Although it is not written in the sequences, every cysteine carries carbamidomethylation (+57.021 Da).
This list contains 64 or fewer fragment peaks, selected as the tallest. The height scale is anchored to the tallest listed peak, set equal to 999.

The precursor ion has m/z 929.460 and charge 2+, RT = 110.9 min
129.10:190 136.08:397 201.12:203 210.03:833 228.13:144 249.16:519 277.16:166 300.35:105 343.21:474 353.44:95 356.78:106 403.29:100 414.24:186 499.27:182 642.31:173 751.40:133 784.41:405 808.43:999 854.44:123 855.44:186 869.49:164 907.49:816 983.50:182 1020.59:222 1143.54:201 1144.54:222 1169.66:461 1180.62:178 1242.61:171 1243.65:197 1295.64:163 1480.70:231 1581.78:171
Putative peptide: YITGENCIVGGGVSYRL (fairly high, 90%)
PTMs: only the fixed ones
Elemental formula: C81H128N22O26S
Monoisotopic mass: 1856.9091 Da
Intensity explained: 42%
Cleavages seen: 7 of 16
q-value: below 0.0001
Order not shown by the fragments: Y1-I2, G4-N6, G11-L17
Fragment ions: 136.08 is imm. Y | 249.16 is a2 | 277.16 is b2 | 751.40 is y7 | 808.43 is y8 | 907.49 is y9 | 1020.59 is y10 | 1180.62 is y11 | 1480.70 is y14 | 1581.78 is y15
Probable co-eluting peptide: GAVKPSSIQEVFLGQVCQANAGQAPAR [z=3] - 228.13 is b3 | 343.21 is y3 | 414.24 is y4 | 784.41 is y8 | 855.44 is y9 | 983.50 is y10 | 1143.54 is y11

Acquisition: Organism of origin: Caenorhabditis elegans. Sample conditions: material: whole worms; extract: tryptic digest of worm lysate. The protein sample was treated with trypsin for digestion. Recorded on Q Exactive.